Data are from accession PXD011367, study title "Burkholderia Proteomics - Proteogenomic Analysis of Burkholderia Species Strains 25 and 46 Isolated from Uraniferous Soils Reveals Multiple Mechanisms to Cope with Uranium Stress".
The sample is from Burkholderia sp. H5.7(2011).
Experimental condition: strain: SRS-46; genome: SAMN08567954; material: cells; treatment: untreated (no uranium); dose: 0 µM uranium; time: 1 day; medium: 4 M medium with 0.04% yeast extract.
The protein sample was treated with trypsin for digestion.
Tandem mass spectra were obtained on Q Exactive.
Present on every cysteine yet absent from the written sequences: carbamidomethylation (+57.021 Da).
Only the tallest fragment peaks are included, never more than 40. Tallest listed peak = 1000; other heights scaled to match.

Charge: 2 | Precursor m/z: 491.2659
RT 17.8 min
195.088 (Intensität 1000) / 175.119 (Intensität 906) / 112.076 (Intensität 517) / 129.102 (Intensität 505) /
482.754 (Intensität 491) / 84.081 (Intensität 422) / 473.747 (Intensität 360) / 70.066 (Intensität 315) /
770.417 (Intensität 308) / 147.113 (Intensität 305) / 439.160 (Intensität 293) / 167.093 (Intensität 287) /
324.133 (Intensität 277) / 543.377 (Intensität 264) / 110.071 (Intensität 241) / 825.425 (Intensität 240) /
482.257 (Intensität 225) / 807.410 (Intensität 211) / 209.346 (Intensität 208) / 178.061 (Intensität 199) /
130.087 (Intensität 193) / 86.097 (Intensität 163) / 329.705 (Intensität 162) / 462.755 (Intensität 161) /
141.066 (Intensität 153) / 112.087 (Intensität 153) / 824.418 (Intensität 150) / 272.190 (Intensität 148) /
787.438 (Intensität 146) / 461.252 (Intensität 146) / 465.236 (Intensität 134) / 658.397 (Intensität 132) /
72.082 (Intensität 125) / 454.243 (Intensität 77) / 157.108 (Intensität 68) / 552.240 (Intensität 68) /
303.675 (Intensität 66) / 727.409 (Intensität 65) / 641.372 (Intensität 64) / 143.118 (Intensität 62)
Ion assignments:
175.119 y1+ +R
543.377 y4+ +LVR
272.190 y4++
658.397 y5+ +D
329.705 y5++
787.438 y6+ +E
462.755 y7++ +H
195.088 b2+ +GH
324.133 b3+ +E
439.160 b4+ +D
552.240 b5+ +L
807.410 b7+ +VR
157.108 y1-H2O+
641.372 y5-NH3+
770.417 y6-NH3+
454.243 y7-NH3++
167.093 a2+
482.257 precursor-H2O++
482.754 precursor-NH3++
72.082 Imm-V
86.097 Imm-L/I
110.071 Imm-H
112.087 Imm-R-NH3
Ranked matches:
  GHEDLVRR (prob. 0.99)
Modifications: none | Chemical formula: C40H68N16O13 | Precursor error: +2.1 ppm | Intensity explained: 60% | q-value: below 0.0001 | Residues the ladder does not order: V6-R7